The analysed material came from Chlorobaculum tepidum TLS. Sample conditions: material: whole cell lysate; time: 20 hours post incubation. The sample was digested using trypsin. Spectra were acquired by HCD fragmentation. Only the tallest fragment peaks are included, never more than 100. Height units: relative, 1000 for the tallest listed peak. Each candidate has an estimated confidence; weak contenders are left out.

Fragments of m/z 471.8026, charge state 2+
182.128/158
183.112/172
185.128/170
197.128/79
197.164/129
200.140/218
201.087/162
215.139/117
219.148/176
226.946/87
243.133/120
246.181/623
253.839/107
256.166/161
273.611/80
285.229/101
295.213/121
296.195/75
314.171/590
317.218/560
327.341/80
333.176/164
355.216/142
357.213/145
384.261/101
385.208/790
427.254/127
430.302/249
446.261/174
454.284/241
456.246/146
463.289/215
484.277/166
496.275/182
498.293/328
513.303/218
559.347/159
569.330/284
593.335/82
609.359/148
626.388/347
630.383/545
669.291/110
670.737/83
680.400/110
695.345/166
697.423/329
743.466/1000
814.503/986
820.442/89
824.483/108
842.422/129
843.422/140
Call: KALAEIAVK
Estimated confidence: 99%
Elemental formula: C43H79N11O12
Mass error: -0.3 ppm
Matched intensity: 72%
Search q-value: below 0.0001
Taxon: Chlorobaculum tepidum
Observed mass: 941.591 Da
Fragment annotation: 246.181 is y2; 317.218 is y3; 430.302 is y4; 559.347 is y5; 630.383 is y6; 743.466 is y7; 814.503 is y8; 200.140 is b2; 384.261 is b4; 513.303 is b5; 626.388 is b6; 697.423 is b7; 182.128 is b2-H2O; 183.112 is b2-NH3; 295.213 is b3-H2O; 296.195 is b3-NH3; 496.275 is b5-NH3; 609.359 is b6-NH3; 680.400 is b7-NH3; 285.229 is a3; 463.289 is precursor-NH3++; 185.128 is internal AL; 201.087 is internal AE; 215.139 is internal EI-CO; 243.133 is internal EI; 256.166 is internal ALA; 314.171 is internal LAE; 385.208 is internal ALAE; 427.254 is internal LAEI